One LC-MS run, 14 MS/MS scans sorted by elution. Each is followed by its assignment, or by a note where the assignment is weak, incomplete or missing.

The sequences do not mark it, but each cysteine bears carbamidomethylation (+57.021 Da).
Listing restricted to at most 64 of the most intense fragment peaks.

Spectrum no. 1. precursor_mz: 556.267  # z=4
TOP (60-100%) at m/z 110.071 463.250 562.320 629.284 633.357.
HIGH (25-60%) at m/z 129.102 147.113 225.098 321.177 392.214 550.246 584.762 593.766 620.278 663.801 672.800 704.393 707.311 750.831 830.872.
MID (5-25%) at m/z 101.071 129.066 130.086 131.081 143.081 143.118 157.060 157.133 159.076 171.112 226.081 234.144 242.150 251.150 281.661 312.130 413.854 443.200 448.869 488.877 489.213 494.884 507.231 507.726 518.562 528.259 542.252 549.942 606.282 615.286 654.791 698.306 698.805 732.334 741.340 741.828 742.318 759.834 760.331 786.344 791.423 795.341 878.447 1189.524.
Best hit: HSSPMGRTSTGSASSSAAVAASSK, probability 0.99
Assignments: 633.357 y7, 463.250 y5, 629.284 b13(2+), 110.071 imm H, 562.320 y6, 593.766 b12(2+), 584.762 b12-18(2+), 750.831 b16-18(2+), 129.102 y1-18, 704.393 y8, 225.098 b2, 392.214 y4, 321.177 y3, 663.801 b14-18(2+), 707.311 b15-18(2+), 550.246 b11(2+), 147.113 y1, 672.800 b14(2+), 830.872 b18(2+), 620.278 b13-18(2+), 234.144 y2, 791.423 y9, 760.331 b16(2+) iso1, 159.076 int. TG, 786.344 b17-18(2+), 759.834 b16(2+), 171.112 int. AV, 130.086 y1-17, 143.118 int. AV-28, 312.130 b3, 795.341 b17(2+), 281.661 y6(2+), 878.447 y10, 143.081 int. AA, 242.150 int. AAV, 131.081 int. TG-28, 448.869 b14(3+)

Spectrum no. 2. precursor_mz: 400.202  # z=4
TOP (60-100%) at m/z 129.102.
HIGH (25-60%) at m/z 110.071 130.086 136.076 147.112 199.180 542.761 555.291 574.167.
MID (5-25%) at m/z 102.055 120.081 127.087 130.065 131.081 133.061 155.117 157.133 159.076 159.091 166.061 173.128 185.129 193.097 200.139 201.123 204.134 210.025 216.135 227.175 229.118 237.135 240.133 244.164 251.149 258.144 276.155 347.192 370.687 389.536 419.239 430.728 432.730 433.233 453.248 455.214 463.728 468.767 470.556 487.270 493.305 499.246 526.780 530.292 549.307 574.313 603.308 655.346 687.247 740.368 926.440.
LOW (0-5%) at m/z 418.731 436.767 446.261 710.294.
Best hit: GPNGYGFHLHGEKGK, probability 0.90
Assignments: 129.102 y1-18, 110.071 imm H, 147.112 y1, 130.086 y1-17, 555.291 y10(2+), 136.076 imm Y, 120.081 imm F, 127.087 a2, 453.248 y8(2+), 102.055 imm E, 204.134 y2, 526.780 y9(2+), 655.346 y6

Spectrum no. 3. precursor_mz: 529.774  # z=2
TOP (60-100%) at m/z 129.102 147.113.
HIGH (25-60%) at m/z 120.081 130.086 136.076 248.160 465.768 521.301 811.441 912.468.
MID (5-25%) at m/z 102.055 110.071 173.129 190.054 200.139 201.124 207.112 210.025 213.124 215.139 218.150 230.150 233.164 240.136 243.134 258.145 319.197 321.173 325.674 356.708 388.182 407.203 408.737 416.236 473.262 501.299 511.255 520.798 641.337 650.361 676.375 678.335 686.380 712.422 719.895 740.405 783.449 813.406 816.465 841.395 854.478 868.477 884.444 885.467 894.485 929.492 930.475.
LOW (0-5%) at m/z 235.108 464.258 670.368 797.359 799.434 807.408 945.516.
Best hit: AYRTWYAK, probability 0.99
Assignments: 129.102 y1-18, 147.113 y1, 130.086 y1-17, 136.076 imm Y, 841.395 b6, 218.150 y2, 678.335 b5, 813.406 a6, 207.112 a2, 200.139 y2-18, 201.124 y2-17, 235.108 b2, 807.408 y6-17

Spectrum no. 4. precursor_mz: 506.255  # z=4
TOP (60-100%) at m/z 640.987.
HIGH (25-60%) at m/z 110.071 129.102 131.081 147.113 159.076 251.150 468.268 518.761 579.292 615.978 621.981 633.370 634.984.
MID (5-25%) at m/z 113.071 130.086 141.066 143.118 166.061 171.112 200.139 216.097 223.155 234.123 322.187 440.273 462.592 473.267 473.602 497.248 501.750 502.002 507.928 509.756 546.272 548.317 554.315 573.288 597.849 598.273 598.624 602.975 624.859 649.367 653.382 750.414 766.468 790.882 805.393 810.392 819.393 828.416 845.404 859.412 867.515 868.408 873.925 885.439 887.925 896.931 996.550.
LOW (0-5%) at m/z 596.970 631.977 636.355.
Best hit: TGGAVDRLTDTSRYTGSHK, probability 0.90
Assignments: 640.987 y18(3+), 621.981 y17(3+), 110.071 imm H, 159.076 b2, 131.081 a2, 129.102 y1-18, 147.113 y1, 518.761 y9(2+), 579.292 y15(3+), 130.086 y1-17, 602.975 y16(3+), 216.097 b3, 546.272 y14(3+), 509.756 y9-18(2+), 507.928 y13(3+), 810.392 y14-17(2+), 141.066 b2-18, 143.118 int. AV-28, 501.750 precursor-18(4+), 171.112 int. AV, 502.002 precursor-17(4+)
Looks chimeric with: LHAVVETLVNHRK (3+, m/z 505.96): 251.150 b2, 322.187 b3, 440.273 y3, 554.315 y4, 649.367 b6, 653.382 y5, 750.414 b7, 766.468 y6, 867.515 y7, 996.550 y8

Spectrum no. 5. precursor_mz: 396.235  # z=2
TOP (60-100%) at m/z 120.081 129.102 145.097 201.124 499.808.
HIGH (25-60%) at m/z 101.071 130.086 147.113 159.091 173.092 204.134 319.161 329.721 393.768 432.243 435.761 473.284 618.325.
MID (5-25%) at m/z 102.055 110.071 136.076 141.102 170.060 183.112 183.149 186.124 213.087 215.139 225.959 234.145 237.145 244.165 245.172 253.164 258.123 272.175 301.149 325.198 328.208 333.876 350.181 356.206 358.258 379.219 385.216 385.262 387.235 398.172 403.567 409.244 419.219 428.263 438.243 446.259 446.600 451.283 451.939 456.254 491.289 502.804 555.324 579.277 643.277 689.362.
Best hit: KGHKHGK, probability 0.65
Assignments: 129.102 y1-18, 147.113 y1, 204.134 y2, 130.086 y1-17, 110.071 imm H, 451.283 b4, 387.235 precursor-18(2+), 186.124 b2

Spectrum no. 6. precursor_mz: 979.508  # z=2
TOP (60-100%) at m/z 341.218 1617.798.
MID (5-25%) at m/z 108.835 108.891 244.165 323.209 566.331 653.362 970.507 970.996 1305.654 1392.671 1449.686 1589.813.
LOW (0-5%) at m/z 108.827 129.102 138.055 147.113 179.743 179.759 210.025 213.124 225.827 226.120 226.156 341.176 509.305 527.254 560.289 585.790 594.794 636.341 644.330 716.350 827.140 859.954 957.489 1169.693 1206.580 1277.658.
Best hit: (pyro)-QAGPPQATRQTSVSGPAPPK, probability 0.90
Assignments: 341.218 y3, 1617.798 b17, 244.165 y2, 1305.654 b13, 1449.686 b15, 653.362 y7, 566.331 y6, 323.209 y3-18, 970.507 precursor-18(2+), 970.996 precursor-17(2+), 1392.671 b14, 129.102 y1-18, 147.113 y1, 716.350 b8-18, 509.305 y5, 1206.580 b12, 560.289 b11(2+), 859.954 y17(2+), 1277.658 a13, 226.120 int. PQ, 594.794 b12-18(2+), 226.156 y2-18, 644.330 b13-18(2+), 636.341 y7-17

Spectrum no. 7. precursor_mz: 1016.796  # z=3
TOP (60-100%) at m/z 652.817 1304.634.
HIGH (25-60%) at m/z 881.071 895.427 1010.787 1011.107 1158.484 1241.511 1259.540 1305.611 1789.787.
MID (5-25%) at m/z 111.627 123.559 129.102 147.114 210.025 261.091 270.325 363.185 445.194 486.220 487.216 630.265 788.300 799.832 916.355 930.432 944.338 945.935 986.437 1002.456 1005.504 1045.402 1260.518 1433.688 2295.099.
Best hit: MEFHDQQELTPSTAEPSDQKEKESEK, probability 0.90
Assignments: 1304.634 y11, 652.817 y11(2+), 1259.540 b10, 895.427 y16(2+), 1241.511 b10-18, 1011.107 precursor-17(3+), 1158.484 b9, 881.071 y23(3+), 1010.787 precursor-18(3+), 945.935 y17(2+), 363.185 y3, 486.220 int. PSTAE, 1433.688 y12, 1045.402 b8, 788.300 b6, 630.265 b10(2+), 916.355 b7, 261.091 b2, 1005.504 y8, 799.832 b14-17(2+), 147.114 y1, 129.102 y1-18

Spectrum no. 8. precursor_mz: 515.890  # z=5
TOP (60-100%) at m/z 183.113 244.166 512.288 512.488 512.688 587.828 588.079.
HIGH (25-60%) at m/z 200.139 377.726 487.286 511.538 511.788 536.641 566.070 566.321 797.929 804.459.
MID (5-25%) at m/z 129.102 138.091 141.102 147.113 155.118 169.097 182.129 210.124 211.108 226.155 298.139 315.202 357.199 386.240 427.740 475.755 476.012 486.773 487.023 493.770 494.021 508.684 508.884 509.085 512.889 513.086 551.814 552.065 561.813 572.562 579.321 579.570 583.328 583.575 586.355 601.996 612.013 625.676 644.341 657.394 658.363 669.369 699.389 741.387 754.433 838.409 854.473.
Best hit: QVSGPERTIPITREEKPAVTAAPK, probability 0.90
Assignments: 512.488 precursor-17(5+), 512.288 precursor-18(5+), 512.688 precursor-17(5+) iso1, 244.166 y2, 377.726 y8(2+), 487.286 y5, 536.641 y15(3+), 200.139 a2, 804.459 y15(2+), 512.889 precursor-17(5+) iso2, 129.102 y1-18, 586.355 y6, 386.240 y4, 226.155 y2-18, 475.755 b9-18(2+), 657.394 y7, 169.097 int. PA, 315.202 y3, 147.113 y1, 211.108 b2-17, 210.124 b2-18, 513.086 precursor-17(5+) iso3, 561.813 y11-18(2+), 298.139 b3-17, 838.409 b8-17, 699.389 y13(2+), 141.102 int. PA-28

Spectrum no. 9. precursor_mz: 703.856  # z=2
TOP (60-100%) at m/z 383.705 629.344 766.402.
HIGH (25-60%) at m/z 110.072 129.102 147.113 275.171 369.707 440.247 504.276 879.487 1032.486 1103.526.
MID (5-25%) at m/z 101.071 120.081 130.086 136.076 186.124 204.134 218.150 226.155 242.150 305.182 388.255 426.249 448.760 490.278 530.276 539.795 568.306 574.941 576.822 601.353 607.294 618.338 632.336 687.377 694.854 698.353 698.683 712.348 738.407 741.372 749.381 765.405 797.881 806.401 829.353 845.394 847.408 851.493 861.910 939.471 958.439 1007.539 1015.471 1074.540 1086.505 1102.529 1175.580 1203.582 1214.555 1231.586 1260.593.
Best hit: FSRQVFSSYTGK, probability 0.90
Assignments: 129.102 y1-18, 147.113 y1, 204.134 y2, 305.182 y3, 130.086 y1-17, 120.081 imm F, 1102.529 b9, 694.854 precursor-18(2+), 101.071 imm Q, 136.076 imm Y, 618.338 b5, 939.471 b8, 1074.540 a9, 1203.582 b10, 1175.580 a10, 1260.593 b11, 186.124 y2-18, 765.405 b6

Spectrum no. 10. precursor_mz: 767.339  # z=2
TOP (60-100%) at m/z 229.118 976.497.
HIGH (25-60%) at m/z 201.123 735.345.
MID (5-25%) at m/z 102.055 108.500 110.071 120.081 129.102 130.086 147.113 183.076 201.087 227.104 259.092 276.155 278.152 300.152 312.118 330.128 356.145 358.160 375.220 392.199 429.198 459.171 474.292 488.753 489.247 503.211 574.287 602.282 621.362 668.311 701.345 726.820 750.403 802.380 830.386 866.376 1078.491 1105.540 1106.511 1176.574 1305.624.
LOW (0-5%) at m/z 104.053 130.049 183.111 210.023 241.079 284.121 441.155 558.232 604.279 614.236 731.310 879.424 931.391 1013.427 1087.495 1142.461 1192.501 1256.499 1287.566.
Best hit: RM(ox)AGTAFDFENMK, probability 0.90
Assignments: 735.345 precursor-64(2+), 358.160 b3-17, 147.113 y1, 129.102 y1-18, 102.055 imm E, 802.380 b8-64, 866.376 b8, 120.081 imm F, 278.152 y2, 130.086 y1-17, 392.199 y3, 1078.491 b10-64, 668.311 y5, 1142.461 y10-17, 604.279 b6, 104.053 imm M

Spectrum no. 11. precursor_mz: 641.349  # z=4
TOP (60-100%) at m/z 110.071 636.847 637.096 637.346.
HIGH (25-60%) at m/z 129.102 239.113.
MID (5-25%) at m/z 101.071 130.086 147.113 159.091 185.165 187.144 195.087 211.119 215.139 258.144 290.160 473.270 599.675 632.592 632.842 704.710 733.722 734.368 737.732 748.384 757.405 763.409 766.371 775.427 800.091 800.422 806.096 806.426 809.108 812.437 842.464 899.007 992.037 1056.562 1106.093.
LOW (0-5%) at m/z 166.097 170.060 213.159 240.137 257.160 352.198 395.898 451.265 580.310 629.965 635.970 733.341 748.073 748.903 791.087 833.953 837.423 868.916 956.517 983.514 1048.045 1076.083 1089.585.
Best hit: HTLVEADIGIQAERVRGVNASAQK, probability 0.99
Assignments: 637.096 precursor-17(4+), 637.346 precursor-17(4+) iso1, 110.071 imm H, 636.847 precursor-18(4+), 239.113 b2, 129.102 y1-18, 147.113 y1, 775.427 y22(3+), 806.426 b23(3+) iso1, 130.086 y1-17, 599.675 y17(3+), 737.732 y21(3+), 1056.562 y20(2+), 187.144 int. TL-28, 809.108 y23(3+), 757.405 y14(2+), 704.710 y20(3+), 185.165 int. LV-28, 215.139 int. TL, 1106.093 y21(2+), 992.037 y19(2+), 766.371 b7, 806.096 b23(3+), 842.464 y16(2+), 763.409 b22(3+), 211.119 a2, 258.144 y2-17, 899.007 y17(2+), 101.071 imm Q, 833.953 y16-17(2+), 213.159 int. LV, 1048.045 y20-17(2+), 451.265 b4, 352.198 b3, 580.310 b5, 956.517 y18(2+), 257.160 y2-18, 748.903 y14-17(2+), 395.898 y11(3+)

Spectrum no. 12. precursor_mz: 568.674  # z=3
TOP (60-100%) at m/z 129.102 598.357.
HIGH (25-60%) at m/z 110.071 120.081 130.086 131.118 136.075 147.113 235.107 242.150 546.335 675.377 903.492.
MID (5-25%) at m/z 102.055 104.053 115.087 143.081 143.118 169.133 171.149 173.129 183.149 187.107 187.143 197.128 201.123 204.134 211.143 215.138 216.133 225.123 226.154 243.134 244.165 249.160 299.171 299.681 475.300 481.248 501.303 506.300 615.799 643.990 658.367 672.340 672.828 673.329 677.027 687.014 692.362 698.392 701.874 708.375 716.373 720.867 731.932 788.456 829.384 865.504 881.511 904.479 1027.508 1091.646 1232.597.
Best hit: AAVGVSKPLPSVPPSIGK, probability 0.99
Assignments: 129.102 y1-18, 598.357 y6, 147.113 y1, 242.150 b3, 130.086 y1-17, 115.087 a2, 1091.646 y11, 881.511 y9, 299.681 y6(2+), 143.081 b2, 501.303 y5, 731.932 y15(2+), 204.134 y2, 187.107 y2-17, 299.171 b4

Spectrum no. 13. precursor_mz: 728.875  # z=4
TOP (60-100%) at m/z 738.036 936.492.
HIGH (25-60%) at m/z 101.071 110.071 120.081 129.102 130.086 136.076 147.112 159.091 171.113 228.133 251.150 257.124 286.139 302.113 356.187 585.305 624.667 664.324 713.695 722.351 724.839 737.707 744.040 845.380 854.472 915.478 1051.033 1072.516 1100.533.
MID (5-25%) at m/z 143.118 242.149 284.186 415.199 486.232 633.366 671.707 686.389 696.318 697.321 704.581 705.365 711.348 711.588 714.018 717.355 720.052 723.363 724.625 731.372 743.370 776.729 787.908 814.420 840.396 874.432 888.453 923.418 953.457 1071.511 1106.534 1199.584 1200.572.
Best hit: VADWLVQNDPSLLHRVGPGDDRHSTK, probability 0.90
Assignments: 936.492 y17(2+), 101.071 imm Q, 624.667 y17(3+), 129.102 y1-18, 147.112 y1, 110.071 imm H, 1051.033 y19(2+), 159.091 y3-18(2+), 286.139 b3, 585.305 b5, 171.113 b2, 130.086 y1-17, 722.351 y13-18(2+), 143.118 a2, 415.199 int. DWL, 776.729 y21(3+), 840.396 y7-18, 814.420 b22(3+), 1106.534 y20-17(2+), 724.625 precursor-17(4+), 486.232 int. ADWL, 787.908 y14(2+), 731.372 y13(2+), 743.370 y6

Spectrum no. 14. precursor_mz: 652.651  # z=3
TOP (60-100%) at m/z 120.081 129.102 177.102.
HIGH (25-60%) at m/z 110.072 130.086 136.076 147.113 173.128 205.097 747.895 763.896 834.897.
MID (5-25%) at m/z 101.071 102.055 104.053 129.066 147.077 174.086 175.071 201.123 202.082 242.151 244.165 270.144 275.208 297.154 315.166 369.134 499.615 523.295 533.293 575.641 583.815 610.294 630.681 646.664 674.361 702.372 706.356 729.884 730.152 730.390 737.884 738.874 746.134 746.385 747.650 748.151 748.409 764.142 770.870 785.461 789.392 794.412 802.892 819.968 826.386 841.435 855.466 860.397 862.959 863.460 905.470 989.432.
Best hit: SSIQELFEM(ox)RVDDKDK, probability 0.90
Assignments: 120.081 imm F, 129.102 y1-18, 147.113 y1, 130.086 y1-17, 834.897 y13(2+), 770.870 y12(2+), 270.144 b3-18, 826.386 y13-17(2+), 101.071 imm Q, 610.294 b10-18(2+), 102.055 imm E, 738.874 y12-64(2+), 104.053 imm M, 175.071 b2, 147.077 a2

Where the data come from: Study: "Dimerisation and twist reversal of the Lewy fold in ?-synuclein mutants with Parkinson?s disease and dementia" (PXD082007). The sample analysed here came from Homo sapiens. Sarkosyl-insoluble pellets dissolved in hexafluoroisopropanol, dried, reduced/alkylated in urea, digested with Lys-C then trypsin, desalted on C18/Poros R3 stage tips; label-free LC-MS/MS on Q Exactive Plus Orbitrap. Sample details: material: brain; extract: sarkosyl-insoluble fraction; clinical group: Parkinson's disease; method: label-free LC-MS/MS, Q Exactive Plus. For digestion, trypsin was used. Tandem mass spectra were obtained by HCD.